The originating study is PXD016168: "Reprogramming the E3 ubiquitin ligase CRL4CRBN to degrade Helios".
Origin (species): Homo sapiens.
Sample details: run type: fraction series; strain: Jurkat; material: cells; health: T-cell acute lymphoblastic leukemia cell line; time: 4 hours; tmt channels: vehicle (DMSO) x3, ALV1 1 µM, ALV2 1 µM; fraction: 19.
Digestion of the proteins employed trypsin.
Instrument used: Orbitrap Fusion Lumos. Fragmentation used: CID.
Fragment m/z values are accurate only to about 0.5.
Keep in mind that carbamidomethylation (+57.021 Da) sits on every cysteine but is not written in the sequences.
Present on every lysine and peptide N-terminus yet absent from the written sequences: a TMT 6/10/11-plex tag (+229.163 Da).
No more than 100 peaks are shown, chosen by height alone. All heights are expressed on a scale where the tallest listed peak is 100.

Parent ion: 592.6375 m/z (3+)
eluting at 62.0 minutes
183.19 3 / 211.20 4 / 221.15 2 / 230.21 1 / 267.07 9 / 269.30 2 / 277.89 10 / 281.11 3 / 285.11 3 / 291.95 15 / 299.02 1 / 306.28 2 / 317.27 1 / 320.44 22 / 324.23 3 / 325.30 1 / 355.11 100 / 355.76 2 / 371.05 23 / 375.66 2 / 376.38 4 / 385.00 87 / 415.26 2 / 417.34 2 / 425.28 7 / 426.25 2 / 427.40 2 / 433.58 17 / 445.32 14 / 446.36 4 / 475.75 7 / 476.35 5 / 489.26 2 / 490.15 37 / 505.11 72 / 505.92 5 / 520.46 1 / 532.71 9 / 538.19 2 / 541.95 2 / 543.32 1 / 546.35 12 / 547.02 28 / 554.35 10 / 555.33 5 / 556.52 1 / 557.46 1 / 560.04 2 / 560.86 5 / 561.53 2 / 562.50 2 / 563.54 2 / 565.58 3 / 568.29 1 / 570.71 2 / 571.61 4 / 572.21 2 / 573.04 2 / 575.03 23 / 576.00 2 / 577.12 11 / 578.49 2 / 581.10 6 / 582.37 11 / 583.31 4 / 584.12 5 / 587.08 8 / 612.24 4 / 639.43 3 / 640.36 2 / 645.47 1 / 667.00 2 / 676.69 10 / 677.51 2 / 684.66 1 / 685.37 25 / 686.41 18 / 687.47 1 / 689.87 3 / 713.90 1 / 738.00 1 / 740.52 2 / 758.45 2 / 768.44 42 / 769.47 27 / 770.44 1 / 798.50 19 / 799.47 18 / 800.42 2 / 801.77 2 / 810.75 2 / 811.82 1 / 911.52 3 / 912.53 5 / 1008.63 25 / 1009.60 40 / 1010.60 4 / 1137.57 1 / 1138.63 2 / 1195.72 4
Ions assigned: [(277.89, "y4^2+"), (291.95, "b3^2+"), (320.44, "b4^2+"), (385.00, "b5^2+"), (425.28, "y3"), (426.25, "y3 iso1"), (433.58, "b6^2+"), (445.32, "b2"), (446.36, "b2 iso1"), (490.15, "b7^2+"), (505.11, "y8^2+"), (546.35, "b8^2+"), (554.35, "y4"), (555.33, "y4 iso1"), (582.37, "b3"), (583.31, "b3 iso1"), (587.08, "prec-H2O^3+"), (639.43, "b4"), (676.69, "b10^2+"), (685.37, "y5"), (768.44, "b5"), (769.47, "b5 iso1"), (798.50, "y6"), (911.52, "y7"), (1008.63, "y8")]
Candidate sequences:
- SQHGEPLLMEYSR (confidence 0.99)
Theoretical neutral mass: 1774.8875 Da
Precursor error: +1.8 ppm
Intensity explained: 53%
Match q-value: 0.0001
Source protein: Galactose-1-phosphate uridylyltransferase (GALT, P07902)
Taxon: Homo sapiens